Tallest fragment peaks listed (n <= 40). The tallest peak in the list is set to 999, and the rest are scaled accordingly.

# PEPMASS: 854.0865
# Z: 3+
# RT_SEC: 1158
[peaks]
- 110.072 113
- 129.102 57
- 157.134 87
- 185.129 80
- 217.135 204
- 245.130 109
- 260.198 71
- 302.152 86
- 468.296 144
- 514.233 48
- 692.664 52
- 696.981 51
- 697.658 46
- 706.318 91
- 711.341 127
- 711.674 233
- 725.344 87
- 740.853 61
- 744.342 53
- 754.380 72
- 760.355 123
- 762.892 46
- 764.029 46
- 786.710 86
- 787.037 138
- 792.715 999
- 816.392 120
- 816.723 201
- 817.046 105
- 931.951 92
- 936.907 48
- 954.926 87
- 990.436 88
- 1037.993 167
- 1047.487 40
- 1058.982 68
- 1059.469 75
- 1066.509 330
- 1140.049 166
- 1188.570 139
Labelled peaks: H immonium 110.072, y1-H2O 129.102, a2 157.134, b2 185.129, y2 260.198, int PFG 302.152, y4 468.296, int PFGPD 514.233, y13^2 725.344, y7 754.380, y21^3 792.715, y22^3 816.392, y22^3 13C 816.723, y16^2 931.951, y18^2 1037.993, y19^2 1066.509, y20^2 1140.049, y21^2 1188.570
Hits: {"LAPFGPDYLHHRTGEDNGDAHLK": "90%"}
PTMs: none
Explained intensity: 61%

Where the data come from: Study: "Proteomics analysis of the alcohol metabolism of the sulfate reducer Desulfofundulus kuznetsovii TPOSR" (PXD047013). Derived from Desulfofundulus sp. TPOSR. The sample: strain: TPOSR (DSM 110707); genome: GCF_011393055.1; material: cells; treatment: lactate (20 mM) as electron donor; time: mid-exponential phase. The peptides result from digestion with trypsin. Recorded with HCD fragmentation (instrument: Orbitrap Exploris 480).